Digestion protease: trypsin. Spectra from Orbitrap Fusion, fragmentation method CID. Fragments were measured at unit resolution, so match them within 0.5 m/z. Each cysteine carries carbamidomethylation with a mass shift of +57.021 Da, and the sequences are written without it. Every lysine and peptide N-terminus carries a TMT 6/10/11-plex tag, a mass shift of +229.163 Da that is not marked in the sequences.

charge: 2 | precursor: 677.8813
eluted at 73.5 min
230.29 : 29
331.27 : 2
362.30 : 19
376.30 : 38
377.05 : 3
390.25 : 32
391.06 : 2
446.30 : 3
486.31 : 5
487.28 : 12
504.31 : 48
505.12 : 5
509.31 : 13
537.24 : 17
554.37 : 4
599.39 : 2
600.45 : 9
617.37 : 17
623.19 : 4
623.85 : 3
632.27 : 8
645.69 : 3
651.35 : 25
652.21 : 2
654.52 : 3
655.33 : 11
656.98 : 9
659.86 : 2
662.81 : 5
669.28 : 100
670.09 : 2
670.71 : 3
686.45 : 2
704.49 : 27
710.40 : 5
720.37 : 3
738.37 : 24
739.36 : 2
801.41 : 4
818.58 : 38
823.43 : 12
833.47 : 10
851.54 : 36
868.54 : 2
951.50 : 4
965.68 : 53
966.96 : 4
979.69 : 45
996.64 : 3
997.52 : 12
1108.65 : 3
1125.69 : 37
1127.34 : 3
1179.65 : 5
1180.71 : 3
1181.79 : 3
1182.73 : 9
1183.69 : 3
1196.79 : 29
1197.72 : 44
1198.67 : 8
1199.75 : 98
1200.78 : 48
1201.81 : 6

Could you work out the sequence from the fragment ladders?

Precursor m/z = 677.8813, charge = 2+, neutral mass = 1353.748 Da.

y ladder, read from the C-terminal end, beginning with water plus a proton (19.018):
y1 376.30: +357.28 = K(+229.16)
y2 504.31: +128.01 = Q
y3 617.37: +113.06 = L/I
y4 704.49: +87.12 = S
y5 818.58: +114.09 = N
y6 965.68: +147.10 = F
From the last y ion up to MH+: 389.08 = C(+57.02) with the terminal +229.16

b series, N-terminal end first, starting from the mass of a proton (1.007):
b1 390.25: +389.24 = C(+57.02) with the terminal +229.16
b2 537.24: +146.99 = F
b3 651.35: +114.11 = N
b4 738.37: +87.02 = S
b5 851.54: +113.17 = L/I
b6 979.69: +128.15 = Q
Whole peptide (MH+, less water) minus the last b ion: 357.05 = K(+229.16)

matched_peptide = CFNSIQK; calculated_mass = 1353.748 Da. The steps do not tell L from I, so the letters chosen there are not shown by the ladders.

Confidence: 99%
Fragment ions: 362.30 a1, 376.30 y1, 390.25 b1, 391.06 b1 13C, 486.31 y2-H2O, 487.28 y2-NH3, 504.31 y2, 505.12 y2 13C, 509.31 a2, 537.24 b2, 599.39 y3-H2O, 600.45 y3-NH3, 617.37 y3, 651.35 b3, 652.21 b3 13C, 669.28 parent-H2O²⁺, 686.45 y4-H2O, 704.49 y4, 710.40 a4, 720.37 b4-H2O, 738.37 b4, 739.36 b4 13C, 801.41 y5-NH3, 818.58 y5, 823.43 a5, 833.47 b5-H2O, 851.54 b5, 951.50 a6, 965.68 y6, 979.69 b6